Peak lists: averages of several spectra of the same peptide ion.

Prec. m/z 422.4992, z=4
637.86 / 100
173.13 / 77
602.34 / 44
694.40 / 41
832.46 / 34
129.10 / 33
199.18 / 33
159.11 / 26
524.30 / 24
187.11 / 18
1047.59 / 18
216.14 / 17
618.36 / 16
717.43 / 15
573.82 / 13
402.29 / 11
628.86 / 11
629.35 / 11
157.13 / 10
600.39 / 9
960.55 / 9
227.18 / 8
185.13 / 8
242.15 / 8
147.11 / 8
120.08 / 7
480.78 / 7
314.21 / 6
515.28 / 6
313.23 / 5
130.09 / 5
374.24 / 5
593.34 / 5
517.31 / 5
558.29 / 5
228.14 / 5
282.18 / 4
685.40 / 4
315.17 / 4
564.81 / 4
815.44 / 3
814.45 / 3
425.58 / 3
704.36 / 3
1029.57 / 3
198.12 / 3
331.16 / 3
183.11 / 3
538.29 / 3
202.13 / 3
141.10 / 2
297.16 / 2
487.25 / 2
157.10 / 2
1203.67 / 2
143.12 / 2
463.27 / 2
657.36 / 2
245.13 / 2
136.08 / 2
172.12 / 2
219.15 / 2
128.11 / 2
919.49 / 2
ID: VSLIAGVSKDVTDRVK, probability 0.99
Modified residues: none
Explained intensity: 77%
Bonds covered: 12 of 15
Protein match: Alanine--tRNA ligase (alaS, P00957)
Order taken from the database: V1-S2, G6-V7, R14-V15
Annotated peaks:
129.10	y1-H2O
130.09	y1-NH3
147.11	y1
157.10	int. GV
157.13	int. IA-CO
159.11	a2
185.13	int. IA
187.11	b2
198.12	int. SK-H2O
199.18	int. LI-CO
216.14	int. SK
227.18	int. LI
228.14	int. AGV
242.15	int. IAG
282.18	b3-H2O
314.21	int. SLI
315.17	int. AGVS
331.16	int. SKD
402.29	y3
425.58	y12(3+)
463.27	y13(3+)
480.78	y8(2+)
517.31	y4
524.30	y9(2+)
593.34	y11-H2O(2+)
602.34	y11(2+)
618.36	y5
628.86	y12-H2O(2+)
629.35	y12-NH3(2+)
637.86	y12(2+)
685.40	y13-H2O(2+)
694.40	y13(2+)
717.43	y6
814.45	y7-H2O
815.44	y7-NH3
832.46	y7
960.55	y8
1047.59	y9
1203.67	y11

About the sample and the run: This sample is of Escherichia coli origin. Precursors were fragmented using HCD.